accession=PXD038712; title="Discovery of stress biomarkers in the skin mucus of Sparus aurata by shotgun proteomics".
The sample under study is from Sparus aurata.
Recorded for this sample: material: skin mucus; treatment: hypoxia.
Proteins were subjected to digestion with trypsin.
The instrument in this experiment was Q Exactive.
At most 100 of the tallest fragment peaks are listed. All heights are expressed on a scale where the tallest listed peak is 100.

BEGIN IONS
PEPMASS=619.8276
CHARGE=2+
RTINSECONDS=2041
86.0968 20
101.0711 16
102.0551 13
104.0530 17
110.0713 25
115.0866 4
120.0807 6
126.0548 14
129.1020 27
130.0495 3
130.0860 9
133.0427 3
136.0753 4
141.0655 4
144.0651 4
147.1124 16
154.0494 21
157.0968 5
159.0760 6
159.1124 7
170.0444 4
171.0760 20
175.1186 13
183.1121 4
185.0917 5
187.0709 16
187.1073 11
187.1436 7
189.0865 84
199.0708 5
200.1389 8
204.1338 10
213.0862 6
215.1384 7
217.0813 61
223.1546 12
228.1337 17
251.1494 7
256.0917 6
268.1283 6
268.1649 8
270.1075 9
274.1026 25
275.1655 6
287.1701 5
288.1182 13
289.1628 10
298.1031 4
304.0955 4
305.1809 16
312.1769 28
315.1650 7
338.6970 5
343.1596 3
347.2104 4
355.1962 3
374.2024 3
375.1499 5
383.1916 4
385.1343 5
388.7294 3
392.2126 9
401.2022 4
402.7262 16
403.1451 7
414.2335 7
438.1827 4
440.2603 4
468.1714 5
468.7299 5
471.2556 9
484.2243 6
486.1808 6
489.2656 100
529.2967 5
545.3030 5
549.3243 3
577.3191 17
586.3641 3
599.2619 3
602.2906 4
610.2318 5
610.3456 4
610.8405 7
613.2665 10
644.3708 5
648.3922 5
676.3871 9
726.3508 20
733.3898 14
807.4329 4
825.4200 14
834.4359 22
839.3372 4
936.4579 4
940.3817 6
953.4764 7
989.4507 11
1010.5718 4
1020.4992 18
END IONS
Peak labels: y1 at 175.1186 | y2 at 312.1769 | y4 at 484.2243 | y5 at 613.2665 | y6 at 726.3508 | y7 at 825.4200 | y8 at 953.4764 | b2 at 187.1073 | b4 at 414.2335 | y8-NH3 at 936.4579 | y8-NH3^2+ at 468.7299 | b3-H2O at 268.1649 | a2 at 159.1124 | imm(L/I) at 86.0968 | imm(Q) at 101.0711 | imm(E) at 102.0551 | imm(H) at 110.0713
Candidate: VSVQVIEGDHR
Posterior probability: 0.99
Molecular formula: C52H87N17O18; Mass error: -0.7 ppm; Matched intensity: 19%; Bonds covered: 8 of 10; From protein: Fatty acid synthase (FASN, A0A671VFH0); Organism: Sparus aurata
Looks chimeric with: SEGETIMPSTGK (2+, m/z 618.79): y1 at 147.1124 | y2 at 204.1338 | b2 at 217.0813 | b3 at 274.1026 | y3 at 305.1809 | y4 at 392.2126 | b4 at 403.1451 | y5 at 489.2656 | y7 at 733.3898 | y8 at 834.4359 | y10 at 1020.4992